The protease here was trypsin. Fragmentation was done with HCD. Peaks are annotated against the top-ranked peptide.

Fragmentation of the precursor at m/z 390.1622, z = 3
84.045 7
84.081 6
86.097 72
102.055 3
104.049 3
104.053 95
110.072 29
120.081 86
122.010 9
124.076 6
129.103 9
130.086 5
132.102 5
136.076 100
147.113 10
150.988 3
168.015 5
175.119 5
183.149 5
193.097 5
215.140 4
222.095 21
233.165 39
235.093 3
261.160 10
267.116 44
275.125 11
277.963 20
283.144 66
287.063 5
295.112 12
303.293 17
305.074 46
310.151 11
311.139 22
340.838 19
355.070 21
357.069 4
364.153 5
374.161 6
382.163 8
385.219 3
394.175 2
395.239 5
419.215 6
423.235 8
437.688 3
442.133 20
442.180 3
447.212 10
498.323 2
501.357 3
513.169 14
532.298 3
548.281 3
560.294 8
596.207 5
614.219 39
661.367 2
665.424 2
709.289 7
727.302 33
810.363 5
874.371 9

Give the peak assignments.
imm. L/I (86.097), imm. M (104.053), imm. H (110.072), imm. F (120.081), imm. Y (136.076), y1 (168.015), int LT (215.140), int FL-CO (233.165), int FL (261.160), a2 (267.116), int HH (275.125), int YF-CO (283.144), y2-H2O (287.063), b2 (295.112), y2 (305.074), int TAH (310.151), int YF (311.139), y6²⁺ (364.153), int LTAH (423.235), y7²⁺ (437.688), y3 (442.133), b3 (442.180), int TAHH (447.212), y4 (513.169), y5-H2O (596.207), y5 (614.219), y6-H2O (709.289), y6 (727.302), y7 (874.371)

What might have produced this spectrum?
  MYFLTAHHC[Methylthio] [very strong, 99%]

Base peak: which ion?
Peak m/z 136.076 -> imm. Y: the immonium ion of tyrosine.

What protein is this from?
Protease 1 (P15636, Achromobacter lyticus), residues 255 to 263.

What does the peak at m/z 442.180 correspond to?
m/z: 442.180 | Ion: b3 | Description: the first 3 residues (MYF), charge 1+